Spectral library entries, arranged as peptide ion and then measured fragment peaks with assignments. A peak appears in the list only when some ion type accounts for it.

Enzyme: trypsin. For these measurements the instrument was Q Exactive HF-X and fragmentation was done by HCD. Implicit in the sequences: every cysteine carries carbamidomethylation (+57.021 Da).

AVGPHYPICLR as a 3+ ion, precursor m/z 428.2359
110.073:256 [immonium H]
136.078:169 [immonium Y]
143.120:1000 [a2]
158.095:68 [y1-NH3]
171.115:196 [b2]
175.121:181 [y1]
288.206:73 [y2]
292.144:329 [internal GPH]
448.239:168 [y3]
455.209:125 [internal GPHY]
479.757:157 [y7 2+]
528.283:57 [y8 2+]
556.792:184 [y9 2+]
561.327:70 [y4]
606.329:68 [y10 2+]
658.379:959 [y5]
821.444:379 [y6]
958.507:117 [y7]
Estimated confidence: 99%

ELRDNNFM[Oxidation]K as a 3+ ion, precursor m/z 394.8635
102.057:116 [a1]
120.083:768 [immonium F]
129.104:1000 [y1-H2O]
130.089:274 [y1-NH3]
147.115:372 [y1]
191.119:165 [b3-H2O 2+]
215.142:165 [a2]
221.116:115 [y3 2+]
225.127:173 [b2-H2O]
230.152:225 [y2-CH4SO]
294.152:542 [y2]
377.224:278 [y3-CH4SO]
381.229:617 [b3-H2O]
438.728:108 [y7-CH4SO 2+]
441.224:476 [y3]
470.728:99 [y7 2+]
491.268:120 [y4-CH4SO]
496.259:494 [b4-H2O]
538.239:145 [y4-NH3]
610.304:613 [b5-H2O]
628.316:104 [b5]
724.349:234 [b6-H2O]
725.336:118 [b6-NH3]
Estimated confidence: 99%

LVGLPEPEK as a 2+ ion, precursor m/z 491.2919
129.104:502 [y1-H2O]
130.088:293 [y1-NH3]
147.115:679 [y1]
185.167:1000 [a2]
213.163:293 [b2]
242.190:99 [a3]
258.148:62 [y2-H2O]
270.184:303 [b3]
373.213:657 [y3]
599.312:588 [y5]
769.419:760 [y7]
868.497:98 [y8]
Estimated confidence: 99%